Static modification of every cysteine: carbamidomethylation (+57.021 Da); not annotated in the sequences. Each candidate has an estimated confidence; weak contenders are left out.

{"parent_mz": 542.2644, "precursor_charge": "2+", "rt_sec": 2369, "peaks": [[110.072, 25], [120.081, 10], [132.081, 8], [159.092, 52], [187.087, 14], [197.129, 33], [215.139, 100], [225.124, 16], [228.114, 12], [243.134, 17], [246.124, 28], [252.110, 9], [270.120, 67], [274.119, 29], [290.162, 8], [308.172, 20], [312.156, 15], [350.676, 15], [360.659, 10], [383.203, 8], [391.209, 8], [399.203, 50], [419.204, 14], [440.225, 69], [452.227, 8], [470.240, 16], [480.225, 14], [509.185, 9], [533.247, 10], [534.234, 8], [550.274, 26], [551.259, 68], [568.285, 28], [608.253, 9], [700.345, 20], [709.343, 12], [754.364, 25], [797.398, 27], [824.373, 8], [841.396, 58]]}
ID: ELSWQGLHN
Certainty: 99%
Modified residues: none
Explained intensity: 65%
Bond coverage: 6 of 8
From protein: Leucine-rich repeat-containing protein 56 (LRRC56, Q8IYG6)
Position in protein: 22-30
What each peak is: Imm-H at 110.072 | Imm-W at 159.092 | a2 at 215.139 | b2-18 at 225.124 | b2 at 243.134 | internal SW-28 at 246.124 | y2-18 at 252.110 | y2 at 270.120 | internal SW at 274.119 | internal GLH at 308.172 | b3-18 at 312.156 | y3 at 383.203 | y4 at 440.225 | y5-17 at 551.259 | y5 at 568.285 | y6 at 754.364 | y7-17 at 824.373 | y7 at 841.396

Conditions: Source species: Homo sapiens. Fragmentation = HCD.